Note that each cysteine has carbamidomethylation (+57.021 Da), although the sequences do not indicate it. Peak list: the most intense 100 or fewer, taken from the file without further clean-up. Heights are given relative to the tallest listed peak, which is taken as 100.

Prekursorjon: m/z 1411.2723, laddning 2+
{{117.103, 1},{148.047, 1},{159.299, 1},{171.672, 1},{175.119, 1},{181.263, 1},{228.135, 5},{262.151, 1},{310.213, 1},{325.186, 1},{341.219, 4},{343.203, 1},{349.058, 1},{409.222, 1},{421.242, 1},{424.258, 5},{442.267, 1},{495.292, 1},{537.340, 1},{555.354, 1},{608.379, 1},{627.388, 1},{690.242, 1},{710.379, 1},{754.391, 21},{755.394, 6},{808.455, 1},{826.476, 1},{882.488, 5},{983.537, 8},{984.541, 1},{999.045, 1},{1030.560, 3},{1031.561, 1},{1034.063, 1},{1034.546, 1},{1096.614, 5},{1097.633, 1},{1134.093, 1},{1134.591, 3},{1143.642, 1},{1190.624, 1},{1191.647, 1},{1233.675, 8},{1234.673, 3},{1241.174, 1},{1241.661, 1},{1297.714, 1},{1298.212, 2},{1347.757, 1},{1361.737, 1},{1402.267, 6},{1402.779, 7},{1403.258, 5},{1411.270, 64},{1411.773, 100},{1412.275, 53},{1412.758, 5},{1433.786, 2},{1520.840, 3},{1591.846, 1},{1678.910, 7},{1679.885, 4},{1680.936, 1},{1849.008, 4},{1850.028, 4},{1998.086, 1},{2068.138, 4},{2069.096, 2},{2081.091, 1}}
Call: VQLTIAEAFGISASSLHLTKPTFFSR
Estimated confidence: almost certain
Alternatives: n/a
Modified residues: none
Mass error: +4.5 ppm
Bonds covered: 21 of 25
From protein: 2-oxoglutarate and iron-dependent oxygenase domain-containing protein 3 (OGFOD3, Q6PK18)
Protein positions: 188-213
Measured neutral mass: 2820.530 Da
Order taken from the database: A6-E7, S15-L16, P21-F23
What each peak is: {"1411.773": "precursor++ isotope", "1411.270": "precursor++", "1412.275": "precursor++ 2nd isotope", "754.391": "y6", "983.537": "y8", "1233.675": "y10", "1402.779": "precursor-H2O++ isotope", "1678.910": "y15", "755.394": "y6 isotope", "1402.267": "precursor-H2O++", "228.135": "b2", "1096.614": "y9", "882.488": "y7", "424.258": "b4-H2O", "2068.138": "b20", "341.219": "b3", "1849.008": "y17", "1234.673": "y10 isotope", "1520.840": "y13", "1030.560": "b10", "1134.591": "y21++ isotope", "1433.786": "y12", "1298.212": "y24++ isotope", "826.476": "b8", "442.267": "b4", "808.455": "b8-H2O", "409.222": "y3", "1190.624": "y22++", "537.340": "b5-H2O", "555.354": "b5", "984.541": "y8 isotope", "1134.093": "y21++", "1034.063": "y19++", "1297.714": "y24++", "1591.846": "y14", "1031.561": "b10 isotope", "262.151": "y2", "1241.174": "y23++", "1143.642": "b11", "175.119": "y1", "1361.737": "y25++", "608.379": "b6-H2O"}

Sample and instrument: Species: Homo sapiens. Digestion of the proteins employed trypsin. The peptide ions were fragmented by HCD.